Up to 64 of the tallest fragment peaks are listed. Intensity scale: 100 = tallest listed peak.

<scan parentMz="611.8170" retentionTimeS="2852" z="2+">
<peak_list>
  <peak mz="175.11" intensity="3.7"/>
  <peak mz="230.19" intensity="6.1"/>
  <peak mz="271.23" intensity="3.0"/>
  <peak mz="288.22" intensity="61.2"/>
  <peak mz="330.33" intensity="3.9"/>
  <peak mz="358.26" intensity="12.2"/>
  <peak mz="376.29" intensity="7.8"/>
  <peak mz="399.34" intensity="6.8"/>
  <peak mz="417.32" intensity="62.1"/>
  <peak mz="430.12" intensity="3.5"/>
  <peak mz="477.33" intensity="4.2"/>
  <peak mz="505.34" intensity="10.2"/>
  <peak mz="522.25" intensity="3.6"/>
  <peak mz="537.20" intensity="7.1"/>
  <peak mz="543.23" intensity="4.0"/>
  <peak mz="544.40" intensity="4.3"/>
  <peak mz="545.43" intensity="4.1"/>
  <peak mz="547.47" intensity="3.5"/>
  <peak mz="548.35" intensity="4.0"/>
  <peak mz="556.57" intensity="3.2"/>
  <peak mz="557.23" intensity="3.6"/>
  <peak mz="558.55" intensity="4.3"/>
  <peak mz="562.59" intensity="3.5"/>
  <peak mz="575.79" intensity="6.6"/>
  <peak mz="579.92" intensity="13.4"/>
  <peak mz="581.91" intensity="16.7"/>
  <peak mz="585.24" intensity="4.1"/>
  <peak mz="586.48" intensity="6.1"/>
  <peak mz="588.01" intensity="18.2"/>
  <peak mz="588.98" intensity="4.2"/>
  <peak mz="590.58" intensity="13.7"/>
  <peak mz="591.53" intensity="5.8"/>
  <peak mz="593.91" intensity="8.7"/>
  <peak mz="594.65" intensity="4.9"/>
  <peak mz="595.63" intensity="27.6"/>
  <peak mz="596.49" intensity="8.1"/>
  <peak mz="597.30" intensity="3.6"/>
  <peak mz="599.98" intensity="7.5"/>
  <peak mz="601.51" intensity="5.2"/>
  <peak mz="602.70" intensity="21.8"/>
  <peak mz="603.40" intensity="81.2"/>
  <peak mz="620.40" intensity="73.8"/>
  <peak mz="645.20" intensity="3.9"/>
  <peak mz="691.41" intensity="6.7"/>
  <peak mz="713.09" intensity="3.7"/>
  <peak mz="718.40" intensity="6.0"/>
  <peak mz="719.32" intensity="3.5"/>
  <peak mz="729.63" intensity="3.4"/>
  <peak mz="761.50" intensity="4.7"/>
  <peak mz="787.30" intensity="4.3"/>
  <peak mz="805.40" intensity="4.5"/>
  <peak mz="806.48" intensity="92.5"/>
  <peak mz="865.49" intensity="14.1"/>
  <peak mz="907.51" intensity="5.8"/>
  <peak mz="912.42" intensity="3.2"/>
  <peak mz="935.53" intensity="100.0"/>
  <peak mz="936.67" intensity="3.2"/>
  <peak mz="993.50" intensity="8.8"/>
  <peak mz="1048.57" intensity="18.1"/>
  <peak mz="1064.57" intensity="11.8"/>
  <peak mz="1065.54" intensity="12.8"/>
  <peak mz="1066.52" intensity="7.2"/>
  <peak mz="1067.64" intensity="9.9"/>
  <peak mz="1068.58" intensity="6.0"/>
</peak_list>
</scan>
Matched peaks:
175.11: y1 +R
288.22: y2 +L
417.32: y3 +E
603.40: y5 +AD
718.40: y6 +D
865.49: y7 +F
358.26: b1 +(+229.16)-Q
505.34: b2 +F
620.40: b3 +D
691.41: b4 +A
806.48: b5 +D
935.53: b6 +E
1048.57: b7 +L
271.23: y2-NH3
399.34: y3-H2O
330.33: a1
477.33: a2
907.51: a6
602.70: precursor-H2O^2
719.32: y6 M+1
936.67: b6 M+1
Best hit: (+229.16)-QFDADELR, very strong
Formula: C50[13C]4H84N13[15N]O18 | Share of listed intensity explained: 66% | Bonds covered: 7 of 7 | Source protein: Annexin A1 (ANXA1, P04083)

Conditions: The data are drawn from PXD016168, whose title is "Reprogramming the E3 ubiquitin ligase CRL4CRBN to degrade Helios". The sample was prepared from Homo sapiens. Sample details: run type: fraction series; strain: Jurkat; material: cells; health: T-cell acute lymphoblastic leukemia cell line; time: 4 hours; tmt channels: vehicle (DMSO) x3, ALV1 1 µM, ALV2 1 µM; fraction: 16. Enzymatic digestion was performed using trypsin. Run on Orbitrap Fusion Lumos, fragmented with CID. MS2 resolution: low (0.5 m/z tolerance).